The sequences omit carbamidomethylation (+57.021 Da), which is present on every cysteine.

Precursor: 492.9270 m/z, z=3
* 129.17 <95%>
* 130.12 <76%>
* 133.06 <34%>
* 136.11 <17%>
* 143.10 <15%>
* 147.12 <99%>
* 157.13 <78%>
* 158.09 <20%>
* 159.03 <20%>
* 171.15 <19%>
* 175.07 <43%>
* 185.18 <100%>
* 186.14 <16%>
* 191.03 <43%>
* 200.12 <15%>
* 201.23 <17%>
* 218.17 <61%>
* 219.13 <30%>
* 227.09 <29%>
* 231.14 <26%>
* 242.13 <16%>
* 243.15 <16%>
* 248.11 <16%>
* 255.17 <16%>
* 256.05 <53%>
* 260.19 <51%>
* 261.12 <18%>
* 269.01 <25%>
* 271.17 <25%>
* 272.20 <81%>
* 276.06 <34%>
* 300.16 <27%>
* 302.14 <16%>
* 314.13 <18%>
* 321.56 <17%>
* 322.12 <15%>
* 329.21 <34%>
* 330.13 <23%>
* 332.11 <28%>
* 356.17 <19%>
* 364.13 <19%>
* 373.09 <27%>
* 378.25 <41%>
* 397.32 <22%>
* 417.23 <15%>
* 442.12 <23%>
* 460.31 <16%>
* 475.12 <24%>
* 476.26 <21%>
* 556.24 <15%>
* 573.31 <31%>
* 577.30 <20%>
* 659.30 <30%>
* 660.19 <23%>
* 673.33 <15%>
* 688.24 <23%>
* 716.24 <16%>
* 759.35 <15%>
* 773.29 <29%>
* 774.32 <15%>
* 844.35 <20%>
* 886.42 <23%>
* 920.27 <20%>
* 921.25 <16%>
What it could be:
1. IAFGCDHVGFILK - 0.99
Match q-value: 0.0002 | Order taken from the database: I1-A2, G4-D6, H7-V8, G9-F10
Fragment ions: 147.12 [y1] | 260.19 [y2] | 373.09 [y3] | 577.30 [y5] | 272.20 [y7+++] | 573.31 [y10++] | 185.18 [b2] | 332.11 [b3] | 129.17 [y1-H2O] | 242.13 [y2-H2O] | 314.13 [b3-H2O] | 157.13 [a2]

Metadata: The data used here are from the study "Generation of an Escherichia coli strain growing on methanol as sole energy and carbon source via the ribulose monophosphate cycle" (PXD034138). Sample organism: Escherichia coli. Cell pellets were lysed in 8 M urea by sonication, then reduced (TCEP), alkylated (iodoacetamide) and digested with trypsin. Peptides were desalted on C18 and analysed by nanoLC (M-Class, C18) on an Orbitrap Fusion Lumos. Conditions of this sample: material: cells. For digestion, trypsin was used. Instrument of acquisition: Orbitrap Fusion Lumos. Expect fragment mass errors of up to 0.5 m/z.